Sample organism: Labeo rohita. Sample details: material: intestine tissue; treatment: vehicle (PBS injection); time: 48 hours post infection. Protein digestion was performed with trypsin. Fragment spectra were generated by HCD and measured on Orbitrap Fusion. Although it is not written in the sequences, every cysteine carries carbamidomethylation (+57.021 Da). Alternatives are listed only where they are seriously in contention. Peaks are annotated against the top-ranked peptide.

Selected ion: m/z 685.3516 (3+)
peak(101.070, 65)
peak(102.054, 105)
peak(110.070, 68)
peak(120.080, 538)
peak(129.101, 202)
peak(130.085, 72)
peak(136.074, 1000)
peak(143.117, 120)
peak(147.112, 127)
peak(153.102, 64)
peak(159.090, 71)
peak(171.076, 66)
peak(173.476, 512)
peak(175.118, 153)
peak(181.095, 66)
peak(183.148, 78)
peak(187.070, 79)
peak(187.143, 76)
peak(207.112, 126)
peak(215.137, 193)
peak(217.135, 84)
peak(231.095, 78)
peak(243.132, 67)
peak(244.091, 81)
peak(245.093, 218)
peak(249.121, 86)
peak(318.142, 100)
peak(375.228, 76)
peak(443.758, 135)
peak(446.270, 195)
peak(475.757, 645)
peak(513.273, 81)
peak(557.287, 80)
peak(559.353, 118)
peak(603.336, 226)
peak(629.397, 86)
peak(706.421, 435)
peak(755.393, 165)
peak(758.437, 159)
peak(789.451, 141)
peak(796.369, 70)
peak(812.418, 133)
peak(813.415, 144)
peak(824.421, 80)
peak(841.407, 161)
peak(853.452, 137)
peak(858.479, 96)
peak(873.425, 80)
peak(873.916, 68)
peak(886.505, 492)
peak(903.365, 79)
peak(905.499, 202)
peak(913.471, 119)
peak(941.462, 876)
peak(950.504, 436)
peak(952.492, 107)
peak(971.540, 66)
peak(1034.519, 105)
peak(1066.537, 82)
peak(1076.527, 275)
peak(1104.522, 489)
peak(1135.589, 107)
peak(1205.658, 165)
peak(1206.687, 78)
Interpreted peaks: 175.12 (y1) | 375.23 (y3) | 446.27 (y4) | 559.35 (y5) | 706.42 (y6) | 853.45 (y7) | 950.50 (y8) | 475.76 (y8 2+) | 557.29 (y9 2+) | 513.27 (b4) | 755.39 (b6) | 812.42 (b7) | 941.46 (b8) | 1104.52 (b9) | 789.45 (y7-CH4SO) | 886.51 (y8-CH4SO) | 443.76 (y8-CH4SO 2+) | 796.37 (b13-NH3 2+) | 913.47 (a8) | 1076.53 (a9) | 187.07 (internal-EG) | 215.14 (internal-LE-CO) | 243.13 (internal-LE) | 244.09 (internal-EN) | 245.09 (internal-PM(ox)) | 102.05 (imm. E) | 120.08 (imm. F) | 136.07 (imm. Y)
Top hit: LRENLEGEYPM(ox)FLATVR (confidence 99%)
Chemical formula: C91H144N24O28S | Error: +1.3 ppm | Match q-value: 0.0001 | Measured neutral mass: 2053.033 Da | Order taken from the database: L1-N4, L5-E6, T15-V16